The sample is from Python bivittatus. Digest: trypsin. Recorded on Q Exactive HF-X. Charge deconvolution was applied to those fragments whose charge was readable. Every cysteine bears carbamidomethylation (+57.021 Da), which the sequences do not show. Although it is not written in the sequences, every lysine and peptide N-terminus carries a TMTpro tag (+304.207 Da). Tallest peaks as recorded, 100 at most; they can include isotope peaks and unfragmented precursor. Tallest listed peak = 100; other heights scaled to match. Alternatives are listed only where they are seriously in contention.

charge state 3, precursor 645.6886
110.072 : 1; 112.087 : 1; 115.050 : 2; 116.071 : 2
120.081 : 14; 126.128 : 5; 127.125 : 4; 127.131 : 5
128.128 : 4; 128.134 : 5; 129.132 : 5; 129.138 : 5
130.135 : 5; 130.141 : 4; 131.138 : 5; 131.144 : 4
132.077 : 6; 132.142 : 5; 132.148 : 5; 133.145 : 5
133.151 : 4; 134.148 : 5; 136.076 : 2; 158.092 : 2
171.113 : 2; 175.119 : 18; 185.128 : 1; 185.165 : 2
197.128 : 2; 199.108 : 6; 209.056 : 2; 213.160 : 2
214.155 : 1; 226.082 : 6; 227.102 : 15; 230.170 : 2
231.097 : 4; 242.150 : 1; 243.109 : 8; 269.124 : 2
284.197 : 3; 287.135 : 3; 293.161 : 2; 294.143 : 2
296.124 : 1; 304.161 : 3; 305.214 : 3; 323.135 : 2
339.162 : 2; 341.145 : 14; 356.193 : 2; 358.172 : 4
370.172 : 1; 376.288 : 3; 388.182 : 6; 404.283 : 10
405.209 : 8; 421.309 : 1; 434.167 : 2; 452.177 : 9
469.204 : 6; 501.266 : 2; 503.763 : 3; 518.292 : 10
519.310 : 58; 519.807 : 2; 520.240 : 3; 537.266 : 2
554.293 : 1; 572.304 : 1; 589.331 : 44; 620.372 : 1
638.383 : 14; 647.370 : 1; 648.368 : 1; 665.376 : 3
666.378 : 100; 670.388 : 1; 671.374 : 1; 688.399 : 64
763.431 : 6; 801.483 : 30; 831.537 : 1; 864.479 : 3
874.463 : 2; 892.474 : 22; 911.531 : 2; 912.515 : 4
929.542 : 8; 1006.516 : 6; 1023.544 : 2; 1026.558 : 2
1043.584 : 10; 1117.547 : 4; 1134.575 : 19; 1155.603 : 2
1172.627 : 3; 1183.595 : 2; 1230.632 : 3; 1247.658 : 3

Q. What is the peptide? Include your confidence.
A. VDFPENQLVALTER
Conf.: 99%

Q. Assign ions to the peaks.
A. {"112.087": "imm R-NH3", "120.081": "imm F", "126.128": "tag reporter", "127.125": "tag reporter", "127.131": "tag reporter", "128.128": "tag reporter", "128.134": "tag reporter", "129.132": "tag reporter", "129.138": "tag reporter", "130.135": "tag reporter", "130.141": "tag reporter", "131.138": "tag reporter", "131.144": "tag reporter", "132.142": "tag reporter", "132.148": "tag reporter", "133.145": "tag reporter", "133.151": "tag reporter", "134.148": "tag reporter", "158.092": "y(1)-NH3", "171.113": "internal-VA", "175.119": "y(1)", "185.128": "internal-AL", "185.165": "internal-LV-CO", "199.108": "internal-PE-CO", "213.160": "internal-LV", "214.155": "internal-QL-CO", "227.102": "internal-PE", "231.097": "internal-TE", "242.150": "internal-QL", "243.109": "internal-NQ", "284.197": "internal-LVA", "287.135": "y(2)-NH3", "304.161": "y(2)", "305.214": "cleaved tag", "323.135": "internal-PEN-H2O", "341.145": "internal-PEN", "356.193": "internal-NQL", "376.288": "a(1)", "388.182": "y(3)-NH3", "404.283": "b(1)", "405.209": "y(3)", "469.204": "internal-PENQ", "501.266": "y(4)-NH3", "518.292": "y(4)", "519.310": "b(2)", "572.304": "y(5)-NH3", "589.331": "y(5)", "638.383": "a(3)", "648.368": "b(3)-H2O", "666.378": "b(3)", "670.388": "y(6)-H2O", "671.374": "y(6)-NH3", "688.399": "y(6)", "763.431": "b(4)", "801.483": "y(7)", "864.479": "a(5)", "874.463": "b(5)-H2O", "892.474": "b(5)", "911.531": "y(8)-H2O", "912.515": "y(8)-NH3", "929.542": "y(8)", "1006.516": "b(6)", "1026.558": "y(9)-NH3", "1043.584": "y(9)", "1117.547": "b(7)-NH3", "1134.575": "b(7)", "1155.603": "y(10)-NH3", "1172.627": "y(10)", "1230.632": "b(8)-NH3", "1247.658": "b(8)"}

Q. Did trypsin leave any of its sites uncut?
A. No.